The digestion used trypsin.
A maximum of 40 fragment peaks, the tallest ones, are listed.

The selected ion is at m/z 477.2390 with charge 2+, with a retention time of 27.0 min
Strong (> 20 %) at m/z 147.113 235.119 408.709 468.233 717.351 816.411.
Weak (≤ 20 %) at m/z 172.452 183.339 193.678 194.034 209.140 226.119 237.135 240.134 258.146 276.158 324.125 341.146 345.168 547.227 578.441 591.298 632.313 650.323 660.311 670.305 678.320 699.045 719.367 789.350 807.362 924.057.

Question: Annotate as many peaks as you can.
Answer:
m/z 147.113: y(1)
m/z 226.119: int PQ
m/z 235.119: b(2)
m/z 258.146: y(2)-18
m/z 276.158: y(2)
m/z 341.146: int PQD
m/z 345.168: b(3)-18
m/z 408.709: y(7)^2
m/z 468.233: precursor-18^2
m/z 547.227: b(5)-18
m/z 591.298: y(5)
m/z 650.323: a(6)
m/z 660.311: b(6)-18
m/z 670.305: int PQDSLE
m/z 678.320: b(6)
m/z 789.350: b(7)-18
m/z 807.362: b(7)
m/z 816.411: y(7)

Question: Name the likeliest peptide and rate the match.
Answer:
#1 HPQDSLEK (confidence 0.99)

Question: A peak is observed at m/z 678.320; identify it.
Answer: The ion at m/z 678.320 is b(6), corresponding to the first 6 residues (HPQDSL), charge 1+.

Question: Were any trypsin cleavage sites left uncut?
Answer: Missed cleavages: none.